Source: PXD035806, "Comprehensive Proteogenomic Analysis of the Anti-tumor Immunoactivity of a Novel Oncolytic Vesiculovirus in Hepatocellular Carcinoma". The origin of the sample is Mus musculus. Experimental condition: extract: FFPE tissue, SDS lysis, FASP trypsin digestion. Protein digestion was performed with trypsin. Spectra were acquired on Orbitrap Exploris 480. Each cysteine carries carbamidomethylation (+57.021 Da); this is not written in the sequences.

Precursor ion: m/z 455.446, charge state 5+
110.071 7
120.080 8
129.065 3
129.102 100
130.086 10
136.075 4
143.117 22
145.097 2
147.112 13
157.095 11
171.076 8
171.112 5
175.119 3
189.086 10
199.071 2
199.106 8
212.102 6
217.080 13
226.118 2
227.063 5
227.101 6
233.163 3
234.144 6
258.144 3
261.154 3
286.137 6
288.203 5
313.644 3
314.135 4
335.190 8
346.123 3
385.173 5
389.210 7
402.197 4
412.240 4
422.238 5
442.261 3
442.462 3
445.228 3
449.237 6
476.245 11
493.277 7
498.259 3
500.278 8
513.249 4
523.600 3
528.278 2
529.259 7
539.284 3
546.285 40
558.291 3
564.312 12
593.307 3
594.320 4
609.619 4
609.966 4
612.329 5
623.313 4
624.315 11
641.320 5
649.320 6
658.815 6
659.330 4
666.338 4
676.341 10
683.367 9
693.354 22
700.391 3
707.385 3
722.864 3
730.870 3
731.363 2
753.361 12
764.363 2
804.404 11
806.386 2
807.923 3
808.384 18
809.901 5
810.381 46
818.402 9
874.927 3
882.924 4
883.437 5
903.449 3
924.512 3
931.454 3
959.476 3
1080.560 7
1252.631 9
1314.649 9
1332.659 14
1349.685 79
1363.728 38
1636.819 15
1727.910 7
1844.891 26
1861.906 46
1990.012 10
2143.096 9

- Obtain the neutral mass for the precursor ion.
  2272.194 Da, where the mass equals 5 times (m/z − 1.00728).

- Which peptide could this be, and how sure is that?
  LGIKPESAQPHRPTTNPNTSK (0.99)

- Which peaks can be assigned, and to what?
  H immonium (110.07), y1-H2O (129.10), y1-NH3 (130.09), a2 (143.12), y1 (147.11), b2 (171.11), y2 (234.14), internal-PES (314.14), y3 (335.19), y4 (449.24), y5-H2O (528.28), y5-NH3 (529.26), y5 (546.29), y10++ (558.29), y12-H2O++ (666.34), y13-NH3++ (730.87), y15-NH3++ (809.90), y15++ (818.40), y16++ (882.92), b9 (924.51), y17++ (931.45), y9 (959.48), y20++ (1080.56), y11 (1252.63), y12-NH3 (1332.66), y12 (1349.69), b16 (1727.91), y17-NH3 (1844.89), y17 (1861.91), y18 (1990.01), y20-NH3 (2143.10)

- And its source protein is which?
  Cysteine and glycine-rich protein 2 (Csrp2, P97314), residues 88 to 108; number of other genes with the same peptide: 1.